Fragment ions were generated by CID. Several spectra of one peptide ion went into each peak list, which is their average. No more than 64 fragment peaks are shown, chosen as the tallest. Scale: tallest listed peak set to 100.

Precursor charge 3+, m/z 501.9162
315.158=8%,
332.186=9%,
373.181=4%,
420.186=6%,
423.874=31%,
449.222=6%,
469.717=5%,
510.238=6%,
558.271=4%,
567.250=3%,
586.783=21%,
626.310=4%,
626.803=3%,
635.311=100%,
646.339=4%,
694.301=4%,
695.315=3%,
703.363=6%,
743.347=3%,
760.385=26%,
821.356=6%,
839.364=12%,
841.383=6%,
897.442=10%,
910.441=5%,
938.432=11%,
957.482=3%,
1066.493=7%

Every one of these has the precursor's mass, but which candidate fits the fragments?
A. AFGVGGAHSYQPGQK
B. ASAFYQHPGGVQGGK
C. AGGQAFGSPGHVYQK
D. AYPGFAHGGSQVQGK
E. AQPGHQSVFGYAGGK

Choice D (AYPGFAHGGSQVQGK). b and y ion matches: 2 for A, 1 for B, 1 for C, 8 for D and 2 for E.

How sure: 0.99
Marked peaks:
- 315.16: y3-17
- 332.19: y3
- 373.18: int PGFA
- 423.87: y13^3
- 449.22: y9^2
- 510.24: int PGFAH
- 558.27: y11^2
- 567.25: int PGFAHG
- 626.31: y13-18^2
- 626.80: y13-17^2
- 635.31: y13^2
- 646.34: y6
- 703.36: y7
- 743.35: y8-17
- 760.39: y8
- 897.44: y9